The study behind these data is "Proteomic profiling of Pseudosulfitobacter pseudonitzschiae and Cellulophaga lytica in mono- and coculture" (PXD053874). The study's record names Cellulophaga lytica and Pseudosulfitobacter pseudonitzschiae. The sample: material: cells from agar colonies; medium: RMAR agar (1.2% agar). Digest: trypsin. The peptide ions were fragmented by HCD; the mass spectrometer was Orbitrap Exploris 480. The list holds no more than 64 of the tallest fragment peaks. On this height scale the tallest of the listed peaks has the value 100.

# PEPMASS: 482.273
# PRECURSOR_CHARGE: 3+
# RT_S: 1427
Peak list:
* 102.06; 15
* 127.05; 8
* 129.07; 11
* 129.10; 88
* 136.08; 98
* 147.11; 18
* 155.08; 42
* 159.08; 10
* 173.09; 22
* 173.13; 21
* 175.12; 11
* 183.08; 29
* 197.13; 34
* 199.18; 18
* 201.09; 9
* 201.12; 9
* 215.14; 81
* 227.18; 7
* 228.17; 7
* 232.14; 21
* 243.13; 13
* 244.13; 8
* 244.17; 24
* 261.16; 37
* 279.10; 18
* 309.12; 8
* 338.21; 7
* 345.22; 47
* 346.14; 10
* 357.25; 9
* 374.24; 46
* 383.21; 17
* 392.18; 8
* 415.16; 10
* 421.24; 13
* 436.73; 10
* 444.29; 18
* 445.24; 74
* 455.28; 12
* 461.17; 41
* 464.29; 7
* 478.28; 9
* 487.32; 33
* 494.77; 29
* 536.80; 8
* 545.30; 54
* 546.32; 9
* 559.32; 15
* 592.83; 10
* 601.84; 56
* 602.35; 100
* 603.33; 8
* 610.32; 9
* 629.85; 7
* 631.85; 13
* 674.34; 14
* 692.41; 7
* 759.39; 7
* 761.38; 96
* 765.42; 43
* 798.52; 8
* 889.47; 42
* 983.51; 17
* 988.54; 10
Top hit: EILTVKSDDVIGR 99%
Mods: none
Calculated monoisotopic mass: 1443.7933 Da
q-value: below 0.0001
Taxon: Cellulophaga lytica
Observed mass: 1443.797 Da
Marked peaks: 102.06 a1; 173.13 int. TV-CO; 175.12 y1; 199.18 int. IL-CO; 201.12 int. TV; 215.14 a2; 227.18 int. IL; 228.17 int. VK; 232.14 y2; 243.13 b2; 338.21 b3-H2O; 345.22 y3; 436.73 y8-NH3++; 444.29 y4; 445.24 y8++; 494.77 y9++; 559.32 y5; 592.83 y11-H2O++; 601.84 y11++; 674.34 y6; 761.38 y7; 889.47 y8; 983.51 b9-H2O; 988.54 y9
Likely also present: EAYDILNK, 2+, precursor 483.25. Ions: 147.11 y1; 201.09 b2; 261.16 y2; 374.24 y3; 487.32 y4; 602.35 y5; 765.42 y6